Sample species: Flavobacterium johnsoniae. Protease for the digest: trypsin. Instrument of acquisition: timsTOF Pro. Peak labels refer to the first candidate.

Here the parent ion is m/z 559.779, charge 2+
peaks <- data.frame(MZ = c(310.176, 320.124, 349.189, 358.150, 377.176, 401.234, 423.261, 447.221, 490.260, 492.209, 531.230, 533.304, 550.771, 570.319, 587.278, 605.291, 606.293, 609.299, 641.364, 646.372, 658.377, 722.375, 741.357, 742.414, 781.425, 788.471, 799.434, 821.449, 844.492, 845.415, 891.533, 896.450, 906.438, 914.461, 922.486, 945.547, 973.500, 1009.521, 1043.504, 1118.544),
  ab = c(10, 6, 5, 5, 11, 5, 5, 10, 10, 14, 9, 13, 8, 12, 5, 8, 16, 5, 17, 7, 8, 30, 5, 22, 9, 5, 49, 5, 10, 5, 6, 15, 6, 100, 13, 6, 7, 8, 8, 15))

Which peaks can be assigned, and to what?
| m/z | ion |
|---|---|
| 310.18 | y2 |
| 320.12 | b3 |
| 423.26 | y3 |
| 550.77 | p-H2O 2+ |
| 641.36 | y5 |
| 742.41 | y6 |
| 781.43 | y7-H2O |
| 799.43 | y7 |
| 896.45 | y8-H2O |
| 914.46 | y8 |
| 1118.54 | p |

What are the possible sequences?
GFDGTAFIYK 99%